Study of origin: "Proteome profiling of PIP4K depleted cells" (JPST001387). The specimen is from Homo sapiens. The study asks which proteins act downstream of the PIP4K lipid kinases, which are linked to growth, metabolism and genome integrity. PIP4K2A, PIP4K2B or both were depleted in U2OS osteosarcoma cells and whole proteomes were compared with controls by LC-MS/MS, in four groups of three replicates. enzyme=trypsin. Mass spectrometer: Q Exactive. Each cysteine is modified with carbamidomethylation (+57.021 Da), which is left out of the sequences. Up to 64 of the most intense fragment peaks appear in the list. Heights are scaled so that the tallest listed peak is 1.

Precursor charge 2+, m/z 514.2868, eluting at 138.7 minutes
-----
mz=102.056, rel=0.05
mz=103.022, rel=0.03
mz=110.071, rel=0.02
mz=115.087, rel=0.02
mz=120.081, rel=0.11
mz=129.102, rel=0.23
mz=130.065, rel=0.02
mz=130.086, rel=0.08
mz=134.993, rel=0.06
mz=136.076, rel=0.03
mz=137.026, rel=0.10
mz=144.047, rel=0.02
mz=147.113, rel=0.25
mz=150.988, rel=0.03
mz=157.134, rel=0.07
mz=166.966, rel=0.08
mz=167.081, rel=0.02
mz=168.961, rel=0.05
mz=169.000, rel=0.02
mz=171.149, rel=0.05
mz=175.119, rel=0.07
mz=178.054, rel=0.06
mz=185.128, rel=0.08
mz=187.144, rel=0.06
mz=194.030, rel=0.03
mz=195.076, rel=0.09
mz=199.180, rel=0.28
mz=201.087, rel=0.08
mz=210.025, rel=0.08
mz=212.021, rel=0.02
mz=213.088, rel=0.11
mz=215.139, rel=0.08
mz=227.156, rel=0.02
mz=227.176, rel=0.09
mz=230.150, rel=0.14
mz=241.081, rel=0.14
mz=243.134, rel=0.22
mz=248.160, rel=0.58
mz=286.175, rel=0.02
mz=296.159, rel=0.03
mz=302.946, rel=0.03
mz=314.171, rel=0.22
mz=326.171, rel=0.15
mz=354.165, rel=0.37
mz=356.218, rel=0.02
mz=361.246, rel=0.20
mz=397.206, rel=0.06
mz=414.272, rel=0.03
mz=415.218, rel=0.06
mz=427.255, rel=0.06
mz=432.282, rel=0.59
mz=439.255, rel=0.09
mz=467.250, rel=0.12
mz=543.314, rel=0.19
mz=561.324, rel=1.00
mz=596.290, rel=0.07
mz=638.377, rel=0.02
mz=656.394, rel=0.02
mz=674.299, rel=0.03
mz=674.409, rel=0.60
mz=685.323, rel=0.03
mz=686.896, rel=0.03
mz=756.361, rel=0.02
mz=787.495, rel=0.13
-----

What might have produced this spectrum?
[-17.0265]-QELLEALTK
Est. probability: 0.99

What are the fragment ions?
102.056 -> immonium E; 129.102 -> y1-H2O; 130.086 -> y1-NH3; 147.113 -> y1; 157.134 -> int(AL-CO); 185.128 -> int(AL); 187.144 -> int(LT-CO); 199.180 -> int(LL-CO); 201.087 -> int(EA); 213.088 -> a2; 215.139 -> int(LT); 227.176 -> int(LL); 230.150 -> y2-H2O; 241.081 -> b2; 243.134 -> int(EL); 248.160 -> y2; 286.175 -> int(ALT); 296.159 -> int(LEA-H2O); 314.171 -> int(LEA); 326.171 -> a3; 354.165 -> b3; 356.218 -> int(ELL); 361.246 -> y3; 414.272 -> y4-H2O; 415.218 -> int(EALT); 427.255 -> int(LLEA); 432.282 -> y4; 439.255 -> a4; 467.250 -> b4; 543.314 -> y5-H2O; 561.324 -> y5; 596.290 -> b5; 656.394 -> y6-H2O; 674.409 -> y6; 787.495 -> y7

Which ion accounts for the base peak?
m/z 561.324 represents y5, namely the last 5 residues (EALTK), charge 1+.

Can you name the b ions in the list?
b2, b3, b4 and b5.

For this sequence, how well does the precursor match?
Expected m/z 514.2871; deviation -0.7 ppm.